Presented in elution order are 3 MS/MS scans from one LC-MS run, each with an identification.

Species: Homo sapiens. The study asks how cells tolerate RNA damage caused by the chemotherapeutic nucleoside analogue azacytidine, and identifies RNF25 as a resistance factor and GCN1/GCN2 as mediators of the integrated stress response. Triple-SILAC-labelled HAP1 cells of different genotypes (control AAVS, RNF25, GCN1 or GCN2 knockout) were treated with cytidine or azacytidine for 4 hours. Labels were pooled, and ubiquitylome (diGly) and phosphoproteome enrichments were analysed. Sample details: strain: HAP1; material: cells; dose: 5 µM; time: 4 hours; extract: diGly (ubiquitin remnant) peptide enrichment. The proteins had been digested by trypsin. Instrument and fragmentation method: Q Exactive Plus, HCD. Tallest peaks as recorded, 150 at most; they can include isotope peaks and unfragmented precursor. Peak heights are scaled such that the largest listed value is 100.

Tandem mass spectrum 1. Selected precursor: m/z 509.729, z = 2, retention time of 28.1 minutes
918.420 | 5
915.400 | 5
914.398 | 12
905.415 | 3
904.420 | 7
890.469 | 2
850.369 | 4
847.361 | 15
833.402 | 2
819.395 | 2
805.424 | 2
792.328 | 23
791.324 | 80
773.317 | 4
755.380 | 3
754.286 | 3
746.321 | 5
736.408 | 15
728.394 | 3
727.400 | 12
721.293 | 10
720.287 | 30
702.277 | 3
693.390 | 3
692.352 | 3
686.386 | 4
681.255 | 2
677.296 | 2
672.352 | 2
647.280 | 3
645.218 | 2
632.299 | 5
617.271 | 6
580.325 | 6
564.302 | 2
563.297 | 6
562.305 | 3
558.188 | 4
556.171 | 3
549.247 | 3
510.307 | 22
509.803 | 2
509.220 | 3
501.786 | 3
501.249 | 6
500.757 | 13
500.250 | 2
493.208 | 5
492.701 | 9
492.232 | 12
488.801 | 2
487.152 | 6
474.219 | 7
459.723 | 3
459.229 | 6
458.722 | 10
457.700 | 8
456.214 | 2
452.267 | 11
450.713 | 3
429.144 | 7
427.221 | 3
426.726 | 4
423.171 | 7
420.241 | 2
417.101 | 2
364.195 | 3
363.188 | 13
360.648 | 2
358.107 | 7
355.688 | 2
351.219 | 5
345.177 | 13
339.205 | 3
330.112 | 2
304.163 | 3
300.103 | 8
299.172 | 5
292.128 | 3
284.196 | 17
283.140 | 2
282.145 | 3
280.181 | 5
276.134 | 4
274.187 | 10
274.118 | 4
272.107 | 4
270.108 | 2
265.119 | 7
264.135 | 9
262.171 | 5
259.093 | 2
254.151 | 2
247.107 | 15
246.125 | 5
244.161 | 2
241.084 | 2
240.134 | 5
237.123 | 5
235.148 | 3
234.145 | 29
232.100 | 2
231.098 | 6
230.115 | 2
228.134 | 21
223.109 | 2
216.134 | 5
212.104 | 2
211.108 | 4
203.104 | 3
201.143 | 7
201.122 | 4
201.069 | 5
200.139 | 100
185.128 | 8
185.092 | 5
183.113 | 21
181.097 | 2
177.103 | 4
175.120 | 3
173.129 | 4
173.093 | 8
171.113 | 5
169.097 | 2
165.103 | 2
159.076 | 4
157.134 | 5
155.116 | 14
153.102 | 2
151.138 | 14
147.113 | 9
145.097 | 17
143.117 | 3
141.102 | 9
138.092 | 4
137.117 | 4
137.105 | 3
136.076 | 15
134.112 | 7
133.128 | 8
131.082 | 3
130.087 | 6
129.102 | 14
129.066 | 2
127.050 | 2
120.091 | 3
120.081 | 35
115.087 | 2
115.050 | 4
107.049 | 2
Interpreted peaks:
y1-H2O	129.10
y1-NH3	130.09
y1	147.11
a2	200.14
a2 M+1	201.14
b2-NH3	211.11
y2-H2O	216.13
b2	228.13
y2	234.15
y2 M+1	235.15
b3-NH3	282.15
b3	299.17
y3-H2O	345.18
y5(2+)	360.65
y3	363.19
y3 M+1	364.20
internal AC[+125.0477]E	429.14
y4-H2O	474.22
internal C[+125.0477]EE	487.15
y4	492.23
internal AC[+125.0477]EE	558.19
y5-H2O	702.28
y5	720.29
y5 M+1	721.29
y6-H2O	773.32
y6	791.32
y6 M+1	792.33
Potential peptides:
#1 NLAC[+125.0477]EESK [0.90]
Organism: Homo sapiens

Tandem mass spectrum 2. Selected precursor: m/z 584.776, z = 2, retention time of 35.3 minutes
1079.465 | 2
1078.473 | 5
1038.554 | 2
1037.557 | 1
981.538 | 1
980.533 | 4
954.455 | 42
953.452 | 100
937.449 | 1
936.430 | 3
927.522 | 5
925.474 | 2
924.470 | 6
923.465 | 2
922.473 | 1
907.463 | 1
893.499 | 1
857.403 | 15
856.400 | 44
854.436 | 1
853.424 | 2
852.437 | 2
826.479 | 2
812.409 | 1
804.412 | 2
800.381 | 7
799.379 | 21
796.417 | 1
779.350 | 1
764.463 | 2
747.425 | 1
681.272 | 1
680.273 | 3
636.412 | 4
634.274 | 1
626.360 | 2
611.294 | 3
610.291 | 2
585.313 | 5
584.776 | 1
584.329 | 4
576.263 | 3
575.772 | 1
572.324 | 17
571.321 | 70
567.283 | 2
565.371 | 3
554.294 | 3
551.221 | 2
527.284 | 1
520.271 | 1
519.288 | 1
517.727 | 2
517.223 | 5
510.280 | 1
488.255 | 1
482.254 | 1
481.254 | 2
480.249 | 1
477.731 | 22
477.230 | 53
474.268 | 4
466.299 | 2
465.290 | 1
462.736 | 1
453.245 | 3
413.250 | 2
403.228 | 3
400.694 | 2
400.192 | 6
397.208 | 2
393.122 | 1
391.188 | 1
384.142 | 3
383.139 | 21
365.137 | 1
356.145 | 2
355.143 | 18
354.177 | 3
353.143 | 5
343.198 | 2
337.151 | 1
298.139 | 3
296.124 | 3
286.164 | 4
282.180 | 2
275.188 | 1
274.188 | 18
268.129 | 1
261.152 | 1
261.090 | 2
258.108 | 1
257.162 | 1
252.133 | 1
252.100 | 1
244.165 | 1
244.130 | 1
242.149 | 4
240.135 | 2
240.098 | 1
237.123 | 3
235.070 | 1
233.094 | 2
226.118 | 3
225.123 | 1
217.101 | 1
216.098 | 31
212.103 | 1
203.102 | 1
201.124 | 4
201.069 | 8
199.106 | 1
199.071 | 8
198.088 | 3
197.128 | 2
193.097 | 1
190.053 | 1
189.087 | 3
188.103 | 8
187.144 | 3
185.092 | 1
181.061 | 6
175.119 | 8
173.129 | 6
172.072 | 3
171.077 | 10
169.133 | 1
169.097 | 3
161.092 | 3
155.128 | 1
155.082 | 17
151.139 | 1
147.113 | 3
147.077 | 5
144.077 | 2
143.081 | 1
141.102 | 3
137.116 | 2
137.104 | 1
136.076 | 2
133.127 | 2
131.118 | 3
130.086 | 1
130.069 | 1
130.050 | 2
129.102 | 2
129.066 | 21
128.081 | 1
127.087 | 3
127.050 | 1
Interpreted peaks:
internal PG-CO	127.09
internal PA-CO	141.10
internal PG	155.08
internal PA	169.10
y1	175.12
a2	188.10
b2-H2O	198.09
b2-NH3	199.07
internal NP	212.10
b2	216.10
b2 M+1	217.10
y2-NH3	257.16
y2	274.19
y2 M+1	275.19
y5(2+)	286.16
b3-NH3	296.12
internal PAE	298.14
b4-NH3	353.14
internal PGC[+125.0477]	383.14
internal PGC[+125.0477] M+1	384.14
y6-H2O(2+)	391.19
internal PAEV	397.21
y6(2+)	400.19
y6(2+) M+1	400.69
y3	403.23
y4	474.27
y8(2+)	477.23
y8(2+) M+1	477.73
y5-NH3	554.29
y5	571.32
y5 M+1	572.32
prec-H2O(2+)	575.77
prec-NH3(2+)	576.26
prec(2+)	584.78
internal PGC[+125.0477]PAE	680.27
internal PGC[+125.0477]PAE M+1	681.27
y6	799.38
y6 M+1	800.38
y7	856.40
y7 M+1	857.40
y8-NH3	936.43
y8	953.45
y8 M+1	954.46
Potential peptides:
#1 TNPGC[+125.0477]PAEVR [0.90]
Organism: Homo sapiens

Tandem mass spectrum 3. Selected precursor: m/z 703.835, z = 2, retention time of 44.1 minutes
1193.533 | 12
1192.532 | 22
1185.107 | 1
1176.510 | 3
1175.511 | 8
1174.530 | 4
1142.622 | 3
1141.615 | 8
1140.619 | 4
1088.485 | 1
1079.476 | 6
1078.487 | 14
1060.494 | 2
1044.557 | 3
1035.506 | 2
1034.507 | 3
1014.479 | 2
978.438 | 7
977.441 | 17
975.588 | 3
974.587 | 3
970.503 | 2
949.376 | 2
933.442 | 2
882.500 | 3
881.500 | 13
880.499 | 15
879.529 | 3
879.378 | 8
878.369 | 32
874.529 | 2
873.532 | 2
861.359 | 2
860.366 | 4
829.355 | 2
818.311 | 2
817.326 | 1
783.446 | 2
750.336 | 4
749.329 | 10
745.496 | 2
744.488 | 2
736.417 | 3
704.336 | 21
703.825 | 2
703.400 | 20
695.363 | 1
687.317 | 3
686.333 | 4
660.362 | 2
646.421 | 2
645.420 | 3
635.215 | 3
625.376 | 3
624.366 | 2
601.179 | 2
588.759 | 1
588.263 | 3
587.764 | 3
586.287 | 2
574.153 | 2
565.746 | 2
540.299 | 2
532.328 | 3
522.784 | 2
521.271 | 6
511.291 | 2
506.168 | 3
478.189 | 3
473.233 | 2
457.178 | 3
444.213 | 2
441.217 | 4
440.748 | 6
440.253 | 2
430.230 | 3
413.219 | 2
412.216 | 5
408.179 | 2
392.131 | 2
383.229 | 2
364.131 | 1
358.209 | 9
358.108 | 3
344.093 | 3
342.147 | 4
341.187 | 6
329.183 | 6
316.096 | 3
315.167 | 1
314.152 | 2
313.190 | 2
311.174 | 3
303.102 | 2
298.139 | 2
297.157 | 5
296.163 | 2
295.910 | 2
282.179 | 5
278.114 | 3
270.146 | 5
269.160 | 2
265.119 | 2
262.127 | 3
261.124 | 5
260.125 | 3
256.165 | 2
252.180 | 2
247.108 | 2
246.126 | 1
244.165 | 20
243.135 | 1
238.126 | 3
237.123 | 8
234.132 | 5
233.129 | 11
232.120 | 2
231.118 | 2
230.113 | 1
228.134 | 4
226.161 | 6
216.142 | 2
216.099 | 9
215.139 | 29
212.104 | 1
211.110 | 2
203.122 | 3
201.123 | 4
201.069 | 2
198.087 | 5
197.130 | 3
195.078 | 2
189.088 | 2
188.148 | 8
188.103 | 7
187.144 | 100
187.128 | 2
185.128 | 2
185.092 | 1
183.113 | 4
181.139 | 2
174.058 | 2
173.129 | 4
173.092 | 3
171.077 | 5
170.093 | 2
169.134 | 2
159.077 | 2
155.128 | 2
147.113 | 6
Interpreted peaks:
y1	147.11
internal TV-CO	173.13
internal TV-H2O	183.11
a2	187.14
internal NT-CO	188.10
a2 M+1	188.15
b2-H2O	197.13
internal NT-H2O	198.09
internal TV	201.12
internal NP	212.10
b2	215.14
internal NT	216.10
b2 M+1	216.14
internal LN	228.13
y2	244.17
internal YN	278.11
internal NTV-H2O	297.16
b3-H2O	311.17
internal NTV	315.17
b3	329.18
internal EC[+125.0477]	358.11
y3	358.21
b4-H2O	412.22
b4-H2O M+1	413.22
b4	430.23
internal VEC[+125.0477]	457.18
internal C[+125.0477]YN	506.17
b5-H2O	511.29
y4	521.27
y9-H2O(2+)	587.76
y9-H2O(2+) M+1	588.26
y9-H2O(2+) M+2	588.76
internal EC[+125.0477]YN	635.22
y5	749.33
y5 M+1	750.34
y6-H2O	860.37
y6	878.37
y6 M+1	879.38
y7	977.44
y7 M+1	978.44
y8	1078.49
y9-H2O	1174.53
y9-NH3	1175.51
y9-NH3 M+1	1176.51
y9	1192.53
y9 M+1	1193.53
Potential peptides:
#1 TLNTVEC[+125.0477]YNPK [0.90]